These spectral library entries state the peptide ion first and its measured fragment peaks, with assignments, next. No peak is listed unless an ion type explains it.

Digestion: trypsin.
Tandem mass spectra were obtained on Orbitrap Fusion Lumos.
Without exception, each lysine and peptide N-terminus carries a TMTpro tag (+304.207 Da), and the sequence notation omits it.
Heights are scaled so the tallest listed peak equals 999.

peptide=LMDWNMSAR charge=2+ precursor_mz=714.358
175.119 162 y1
229.129 22 y2-NH3
246.156 37 y2
301.129 40 WN internal
305.213 69 intact tag
316.161 38 y3-NH3
333.189 33 y3
390.303 53 a1
416.156 22 DWN internal
418.299 130 b1
447.201 25 y4-NH3
464.228 57 y4
519.203 16 WNMS internal
547.196 27 MDWN internal
549.339 76 b2
561.244 42 y5-NH3
578.272 37 y5
664.365 344 b3
705.353 20 precursor-H2O 2+
747.324 35 y6-NH3
764.349 999 y6
822.451 15 a4
850.443 85 b4
862.350 27 y7-NH3
879.374 67 y7
964.488 129 b5
1010.414 145 y8
1095.521 23 b6
1164.549 15 b7-H2O
1182.557 25 b7
Confidence: 0.99

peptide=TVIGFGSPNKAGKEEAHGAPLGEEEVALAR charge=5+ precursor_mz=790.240
120.081 166 F immonium
246.155 64 y2
266.124 72 AHG internal
305.213 75 intact tag
359.239 100 y3
397.206 70 PLGE internal
430.277 270 y4
505.330 326 b2
529.344 300 y5
592.318 531 y11 2+
658.388 300 y6
675.435 383 b4
787.431 328 y7
810.138 230 b15 3+
810.470 527 b15 3+ 13C
833.815 336 b16 3+
898.510 249 b18 3+
922.189 485 b19 3+
973.493 950 y9
1086.576 316 y10
1183.630 999 y11
1311.686 225 y13
1448.743 54 y14
Confidence: 0.99

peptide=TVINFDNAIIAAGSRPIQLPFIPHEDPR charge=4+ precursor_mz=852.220
120.080 67 F immonium
175.118 66 y1
235.118 37 PH internal
245.128 31 PF internal
254.161 19 y2-H2O
255.144 34 y2-NH3
262.117 26 NF internal
263.102 22 FD internal
272.171 999 y2
301.113 19 DNA internal
377.144 66 NFD internal
382.135 37 HED internal
406.261 60 b1
479.187 156 PHED internal
491.187 21 NFDN internal
505.329 180 b2
618.413 205 b3
732.455 216 b4
750.350 126 y6
879.523 42 b5
965.519 18 y17 2+
994.550 71 b6
1001.035 39 y18 2+
1057.575 51 y19 2+
1107.554 40 y9
1179.629 65 b8
Confidence: 0.99

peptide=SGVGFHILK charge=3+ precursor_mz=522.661
110.071 668 H immonium
120.081 138 F immonium
223.155 70 HI-CO internal
251.150 37 HI internal
257.138 12 FH-CO internal
285.134 24 FH internal
305.214 83 intact tag
342.156 14 GFH internal
392.247 36 b1
407.776 59 y4 2+
445.246 467 b6 2+
449.267 70 b2
451.319 439 y1
501.789 80 b7 2+
520.339 56 a3
548.335 127 b3
564.403 814 y2
605.357 576 b4
677.487 278 y3
724.430 337 a5
752.425 999 b5
814.549 54 y4
861.487 46 a6
889.484 88 b6
1002.576 16 b7
1018.638 14 y6
Confidence: 0.99

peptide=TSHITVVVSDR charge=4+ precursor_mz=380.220
110.071 157 H immonium
158.092 68 y1-NH3
175.119 357 y1
203.067 40 SD internal
223.155 62 HI-CO internal
225.098 87 SH internal
251.150 50 HI internal
273.119 96 y2-NH3
290.146 90 y2
372.222 87 b4 2+
377.178 999 y3
378.267 186 a1
422.746 346 b5 2+
439.230 75 SHIT internal
472.280 159 b6 2+
476.246 483 y4
521.813 51 b7 2+
575.315 87 y5
757.417 13 y7-H2O
Confidence: 0.99

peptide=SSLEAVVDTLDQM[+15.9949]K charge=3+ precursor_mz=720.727
451.319 388 y1
479.277 106 b2
592.362 135 b3
792.443 999 b5
841.438 278 y4
891.508 397 b6
990.579 151 b7
Confidence: 0.99